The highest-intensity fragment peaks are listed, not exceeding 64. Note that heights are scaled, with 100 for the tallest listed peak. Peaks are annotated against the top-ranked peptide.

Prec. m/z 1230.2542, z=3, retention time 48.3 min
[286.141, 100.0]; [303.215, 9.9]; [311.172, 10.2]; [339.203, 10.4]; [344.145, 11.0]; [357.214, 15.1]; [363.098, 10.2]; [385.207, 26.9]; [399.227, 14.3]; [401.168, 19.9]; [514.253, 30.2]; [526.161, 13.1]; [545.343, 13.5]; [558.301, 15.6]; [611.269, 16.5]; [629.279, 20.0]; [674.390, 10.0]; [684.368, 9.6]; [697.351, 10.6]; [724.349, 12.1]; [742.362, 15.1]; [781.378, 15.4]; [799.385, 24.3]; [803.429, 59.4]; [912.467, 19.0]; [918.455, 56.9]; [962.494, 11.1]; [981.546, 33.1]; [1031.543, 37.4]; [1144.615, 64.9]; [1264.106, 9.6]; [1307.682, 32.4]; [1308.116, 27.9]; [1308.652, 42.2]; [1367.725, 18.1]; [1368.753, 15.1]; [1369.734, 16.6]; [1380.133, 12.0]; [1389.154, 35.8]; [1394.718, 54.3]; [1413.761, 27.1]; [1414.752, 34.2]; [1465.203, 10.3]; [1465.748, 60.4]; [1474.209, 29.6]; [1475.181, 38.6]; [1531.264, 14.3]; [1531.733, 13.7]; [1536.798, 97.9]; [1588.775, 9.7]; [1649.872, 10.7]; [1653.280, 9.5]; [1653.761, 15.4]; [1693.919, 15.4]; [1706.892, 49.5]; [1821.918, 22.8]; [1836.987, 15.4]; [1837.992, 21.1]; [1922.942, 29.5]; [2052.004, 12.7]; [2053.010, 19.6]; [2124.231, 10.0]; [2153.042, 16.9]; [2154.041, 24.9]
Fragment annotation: 286.14 (b3), 303.22 (y2), 344.15 (internal VED), 357.21 (a4), 363.10 (internal SC(+57.02)D), 385.21 (b4), 399.23 (internal LGVE), 401.17 (internal GVED), 514.25 (b5), 526.16 (internal YSC(+57.02)D), 545.34 (y4), 611.27 (b6-H2O), 629.28 (b6), 674.39 (y5), 724.35 (b7-H2O), 742.36 (b7), 781.38 (b8-H2O), 799.39 (b8), 803.43 (y6), 912.47 (b9), 918.46 (y7), 1031.54 (y8), 1144.62 (y9), 1264.11 (y22^2), 1307.68 (y10), 1380.13 (y24-H2O^2), 1389.15 (y24^2), 1394.72 (y11), 1465.20 (y26-H2O^2), 1465.75 (y12), 1474.21 (y26^2), 1536.80 (y13), 1649.87 (y14), 1706.89 (y15), 1821.92 (y16), 1922.94 (y17), 2052.00 (y18), 2053.01 (y18 13C), 2153.04 (y19), 2154.04 (y19 13C)
Match: DLGVEDLGIYSC(+57.02)DVTETDGIAASYLIDEEELKR, very strong, 99%
Mods: carbamidomethylation on C12; Chemical formula: C158H250N38O61S; Theoretical neutral mass: 3687.7349 Da; Mass error: +1.6 ppm; Matched intensity: 72%; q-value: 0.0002; Measured neutral mass: 3687.741 Da; Residues the ladder does not order: D1-G3, Y10-S11, C12-V14, E30-L31, K32-R33

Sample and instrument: Origin (species): Sus scrofa domesticus. The digestion used trypsin. Instrument: Q Exactive HF, HCD.